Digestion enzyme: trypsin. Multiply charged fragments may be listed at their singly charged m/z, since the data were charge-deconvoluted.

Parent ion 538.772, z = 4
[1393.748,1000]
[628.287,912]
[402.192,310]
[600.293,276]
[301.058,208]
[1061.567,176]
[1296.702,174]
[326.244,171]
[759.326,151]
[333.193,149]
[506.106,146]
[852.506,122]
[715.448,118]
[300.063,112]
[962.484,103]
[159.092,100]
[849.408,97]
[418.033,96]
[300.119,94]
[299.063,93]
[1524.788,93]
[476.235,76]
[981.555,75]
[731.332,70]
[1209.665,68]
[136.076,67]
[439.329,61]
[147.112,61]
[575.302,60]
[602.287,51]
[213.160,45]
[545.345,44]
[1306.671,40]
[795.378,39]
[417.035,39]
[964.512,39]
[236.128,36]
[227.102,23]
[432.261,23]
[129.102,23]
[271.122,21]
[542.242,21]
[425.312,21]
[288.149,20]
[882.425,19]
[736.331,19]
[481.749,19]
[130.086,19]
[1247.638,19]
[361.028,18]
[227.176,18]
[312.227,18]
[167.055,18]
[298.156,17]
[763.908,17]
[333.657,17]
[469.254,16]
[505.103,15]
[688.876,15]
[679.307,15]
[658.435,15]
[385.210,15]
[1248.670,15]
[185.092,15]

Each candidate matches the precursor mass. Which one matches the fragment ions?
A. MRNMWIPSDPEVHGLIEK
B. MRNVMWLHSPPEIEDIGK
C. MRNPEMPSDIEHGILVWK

Answer: C
Count the b and y ions that match: 5 for A, 3 for B and 16 for C.

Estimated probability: 0.99
Labelled peaks:
- y12, 1393.748
- b5, 628.287
- b3, 402.192
- a5, 600.293
- y11, 1296.702
- int. ILV, 326.244
- b6, 759.326
- y2, 333.193
- y7, 852.506
- y6, 715.448
- immonium W, 159.092
- int. PSD, 300.119
- y13, 1524.788
- y8, 981.555
- a6, 731.332
- y10, 1209.665
- y1, 147.112
- int. LV, 213.160
- y4, 545.345
- int. PE, 227.102
- y3, 432.261
- y1-H2O, 129.102
- b2-NH3, 271.122
- int. PSDIE, 542.242
- b2, 288.149
- y1-NH3, 130.086
- int. IL, 227.176
- int. PSDIEH, 679.307
- y5, 658.435
- int. PS, 185.092